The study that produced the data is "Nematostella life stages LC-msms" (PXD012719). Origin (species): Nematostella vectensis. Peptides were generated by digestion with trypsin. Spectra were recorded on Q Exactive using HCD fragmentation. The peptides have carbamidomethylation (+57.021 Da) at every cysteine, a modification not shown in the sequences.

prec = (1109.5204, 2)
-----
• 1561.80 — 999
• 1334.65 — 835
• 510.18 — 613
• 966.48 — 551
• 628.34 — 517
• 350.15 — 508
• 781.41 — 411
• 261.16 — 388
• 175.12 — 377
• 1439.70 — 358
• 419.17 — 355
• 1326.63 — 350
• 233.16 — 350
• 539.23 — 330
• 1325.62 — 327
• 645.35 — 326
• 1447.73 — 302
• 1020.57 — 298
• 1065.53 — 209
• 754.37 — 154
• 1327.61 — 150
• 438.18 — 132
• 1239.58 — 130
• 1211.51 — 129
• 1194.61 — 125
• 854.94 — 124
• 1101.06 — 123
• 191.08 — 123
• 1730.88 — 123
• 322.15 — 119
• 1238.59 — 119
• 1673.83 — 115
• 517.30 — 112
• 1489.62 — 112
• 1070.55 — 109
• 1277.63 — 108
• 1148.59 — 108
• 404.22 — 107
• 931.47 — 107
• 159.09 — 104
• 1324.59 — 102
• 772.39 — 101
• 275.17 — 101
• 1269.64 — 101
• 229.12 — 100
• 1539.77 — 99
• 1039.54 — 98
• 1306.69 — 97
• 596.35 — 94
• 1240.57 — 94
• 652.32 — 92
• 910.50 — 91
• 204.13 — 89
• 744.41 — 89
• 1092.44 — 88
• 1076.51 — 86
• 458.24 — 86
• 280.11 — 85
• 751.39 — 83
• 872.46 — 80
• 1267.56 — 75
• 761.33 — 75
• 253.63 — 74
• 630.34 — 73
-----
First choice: YWCFPGTQLVGSAVITCMK 90%
PTMs: only the fixed ones
Mass error: -7.1 ppm
Bonds covered: 10 of 18
Protein: Sushi domain-containing protein (NEMVEDRAFT_v1g98279, A7RZ29)
Location: 63-81
Peak identities: {"438.18": "y3", "539.23": "y4", "652.32": "y5", "751.39": "y6", "966.48": "y9", "1065.53": "y10", "1306.69": "y12", "1561.80": "y15", "781.41": "y15++", "854.94": "y16++", "350.15": "b2", "510.18": "b3", "1447.73": "y14-NH3", "322.15": "a2", "159.09": "immonium W"}